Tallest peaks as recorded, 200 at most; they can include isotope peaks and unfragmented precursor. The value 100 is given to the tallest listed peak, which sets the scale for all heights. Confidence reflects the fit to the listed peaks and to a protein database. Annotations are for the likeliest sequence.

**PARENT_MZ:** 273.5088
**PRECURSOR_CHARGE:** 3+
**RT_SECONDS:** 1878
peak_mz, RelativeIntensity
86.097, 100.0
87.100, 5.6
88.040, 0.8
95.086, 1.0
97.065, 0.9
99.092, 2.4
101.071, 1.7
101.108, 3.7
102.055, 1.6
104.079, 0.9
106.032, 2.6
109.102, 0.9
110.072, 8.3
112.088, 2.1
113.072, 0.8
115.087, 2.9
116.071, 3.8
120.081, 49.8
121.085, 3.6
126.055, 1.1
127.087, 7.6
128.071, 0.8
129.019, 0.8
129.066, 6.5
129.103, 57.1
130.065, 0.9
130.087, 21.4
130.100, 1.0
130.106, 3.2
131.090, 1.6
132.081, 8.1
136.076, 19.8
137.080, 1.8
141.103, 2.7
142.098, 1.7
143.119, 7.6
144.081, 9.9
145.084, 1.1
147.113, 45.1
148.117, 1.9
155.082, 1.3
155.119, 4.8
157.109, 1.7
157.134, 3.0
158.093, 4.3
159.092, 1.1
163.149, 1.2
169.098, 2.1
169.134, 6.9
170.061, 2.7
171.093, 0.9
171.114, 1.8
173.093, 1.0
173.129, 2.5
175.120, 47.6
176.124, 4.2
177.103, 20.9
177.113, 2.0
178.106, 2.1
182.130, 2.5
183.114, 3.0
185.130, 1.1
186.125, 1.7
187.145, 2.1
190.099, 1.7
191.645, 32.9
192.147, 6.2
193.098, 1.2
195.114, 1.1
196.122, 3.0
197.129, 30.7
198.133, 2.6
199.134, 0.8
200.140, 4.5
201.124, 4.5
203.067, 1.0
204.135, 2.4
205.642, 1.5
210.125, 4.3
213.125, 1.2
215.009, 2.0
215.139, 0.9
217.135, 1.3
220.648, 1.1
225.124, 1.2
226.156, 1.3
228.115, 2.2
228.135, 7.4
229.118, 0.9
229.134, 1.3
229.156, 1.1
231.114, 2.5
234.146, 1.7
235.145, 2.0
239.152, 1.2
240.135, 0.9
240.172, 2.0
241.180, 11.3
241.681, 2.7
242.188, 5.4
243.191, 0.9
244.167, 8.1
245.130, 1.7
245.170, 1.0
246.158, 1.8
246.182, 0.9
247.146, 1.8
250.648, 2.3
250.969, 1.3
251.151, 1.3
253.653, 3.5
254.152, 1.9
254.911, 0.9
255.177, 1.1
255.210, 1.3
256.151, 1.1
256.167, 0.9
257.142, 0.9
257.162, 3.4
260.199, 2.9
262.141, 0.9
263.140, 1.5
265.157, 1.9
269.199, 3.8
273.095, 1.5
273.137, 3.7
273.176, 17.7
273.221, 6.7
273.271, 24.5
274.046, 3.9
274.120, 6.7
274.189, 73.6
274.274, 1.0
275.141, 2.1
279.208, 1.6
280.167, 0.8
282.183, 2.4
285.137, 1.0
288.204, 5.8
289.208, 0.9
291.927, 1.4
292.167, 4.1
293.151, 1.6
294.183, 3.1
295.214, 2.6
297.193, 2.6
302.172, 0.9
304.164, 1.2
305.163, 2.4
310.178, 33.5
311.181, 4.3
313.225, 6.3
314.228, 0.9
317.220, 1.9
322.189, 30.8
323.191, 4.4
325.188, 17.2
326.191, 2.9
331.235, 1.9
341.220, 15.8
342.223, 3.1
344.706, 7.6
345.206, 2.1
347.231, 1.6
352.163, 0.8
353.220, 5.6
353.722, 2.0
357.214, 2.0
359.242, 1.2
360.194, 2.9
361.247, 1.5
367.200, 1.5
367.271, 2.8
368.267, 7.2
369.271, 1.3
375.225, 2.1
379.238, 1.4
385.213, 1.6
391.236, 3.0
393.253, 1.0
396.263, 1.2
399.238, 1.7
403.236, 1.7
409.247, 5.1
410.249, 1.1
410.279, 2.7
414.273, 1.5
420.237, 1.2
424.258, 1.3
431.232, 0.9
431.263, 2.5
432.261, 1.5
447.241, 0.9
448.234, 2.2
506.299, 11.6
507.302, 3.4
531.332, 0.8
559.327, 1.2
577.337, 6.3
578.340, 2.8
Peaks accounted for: 147.113 [y1 +K] | 310.178 [y2 +Y] | 409.247 [y3 +V] | 506.299 [y4 +P] | 253.653 [y4²⁺] | 577.337 [y5 +A] | 353.220 [y6²⁺ +K] | 242.188 [b2 +IK] | 313.225 [b3 +A] | 410.279 [b4 +P] | 205.642 [b4²⁺] | 255.177 [b5²⁺ +V] | 129.103 [y1-H2O] | 130.087 [y1-NH3] | 292.167 [y2-H2O] | 293.151 [y2-NH3] | 391.236 [y3-H2O] | 344.706 [y6-NH3²⁺] | 295.214 [b3-H2O] | 393.253 [b4-NH3] | 197.129 [b4-NH3²⁺] | 297.193 [internal KAP] | 360.194 [internal PVY] | 396.263 [internal KAPV] | 431.232 [internal APVY] | 86.097 [immonium L/I] | 101.108 [immonium K] | 136.076 [immonium Y] | 87.100 [immonium L/I iso1] | 131.090 [y1-NH3 iso1] | 137.080 [immonium Y iso1] | 148.117 [y1 iso1] | 243.191 [b2 iso1] | 311.181 [y2 iso1] | 314.228 [b3 iso1] | 345.206 [y6-NH3²⁺ iso1] | 353.722 [y6²⁺ iso1] | 410.249 [y3 iso1] | 507.302 [y4 iso1] | 578.340 [y5 iso1]
Top hit: IKAPVYK, 0.99
Precursor error: -2.0 ppm
Bond coverage: 6 of 6
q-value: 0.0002
Protein: Phenylalanine--tRNA ligase beta subunit (FARSB, Q9NSD9)
Location: 91-97
Species: Homo sapiens
Precursor neutral mass: 817.505 Da
Stretches of unproven order: none

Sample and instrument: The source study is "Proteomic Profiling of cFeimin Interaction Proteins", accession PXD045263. Organism(s): Homo sapiens. Adenoviral overexpression of Flag-cFeimin in HSkMC, 48 h differentiation, anti-DYKDDDK agarose pull-down, Coomassie SDS-PAGE, gel regions 50-75 kDa and 75-150 kDa excised for in-gel digestion and LC-MS/MS on Orbitrap Fusion. The sample: strain: HSkMC; material: skeletal muscle cells; genotype: overexpression of Flag-tagged cFeimin; treatment: adenoviral infection; bait Flag-cFeimin; time: 48 h differentiation; extract: anti-Flag (DYKDDDK) agarose pull-down; fraction: gel region 50-75 kDa. The protein sample was treated with trypsin for digestion. MS instrument: Orbitrap Fusion | fragmentation: HCD.